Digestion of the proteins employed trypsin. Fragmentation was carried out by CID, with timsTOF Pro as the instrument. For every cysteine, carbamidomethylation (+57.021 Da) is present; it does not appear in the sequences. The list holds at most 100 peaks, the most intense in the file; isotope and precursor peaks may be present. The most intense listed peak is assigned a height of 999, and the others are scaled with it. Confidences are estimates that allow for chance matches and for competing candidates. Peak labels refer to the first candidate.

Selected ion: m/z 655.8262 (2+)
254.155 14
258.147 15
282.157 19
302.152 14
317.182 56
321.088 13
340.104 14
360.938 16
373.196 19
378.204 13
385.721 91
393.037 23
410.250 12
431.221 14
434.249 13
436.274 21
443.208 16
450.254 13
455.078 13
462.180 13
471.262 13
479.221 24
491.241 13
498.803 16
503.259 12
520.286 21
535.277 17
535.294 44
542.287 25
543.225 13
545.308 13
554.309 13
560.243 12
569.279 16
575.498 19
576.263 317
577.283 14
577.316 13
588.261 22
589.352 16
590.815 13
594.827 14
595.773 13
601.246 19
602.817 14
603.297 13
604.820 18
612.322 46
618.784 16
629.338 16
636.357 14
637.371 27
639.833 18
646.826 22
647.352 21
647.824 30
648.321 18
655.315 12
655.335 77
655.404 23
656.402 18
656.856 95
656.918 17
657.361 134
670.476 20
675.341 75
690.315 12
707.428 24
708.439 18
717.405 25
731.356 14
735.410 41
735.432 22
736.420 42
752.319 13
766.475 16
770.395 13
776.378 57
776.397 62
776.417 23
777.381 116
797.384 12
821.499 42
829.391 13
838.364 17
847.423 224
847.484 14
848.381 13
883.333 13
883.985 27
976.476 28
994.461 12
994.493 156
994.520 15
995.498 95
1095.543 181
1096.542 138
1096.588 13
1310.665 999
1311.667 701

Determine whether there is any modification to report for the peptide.
The answer is no.

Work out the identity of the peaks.
y5: 576.263
y6 +V: 675.341
y7 +T: 776.378
y8 +A: 847.423
y9 +F: 994.493
y10 +T: 1095.543
y11²⁺ +K: 612.322
b3 +SKT: 317.182
b5 +FA: 535.294
b7 +TV: 735.410
y3-NH3: 302.152
y4-NH3: 462.180
y8-H2O: 829.391
y9-H2O: 976.476
b7-H2O: 717.405
precursor-H2O²⁺: 646.826
precursor: 1310.665
y9+i: 995.498
y10+i: 1096.542
precursor+i: 1311.667

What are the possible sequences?
SKTFATVPCGSR
ID confidence: almost certain, 99%
Alternative assignments: none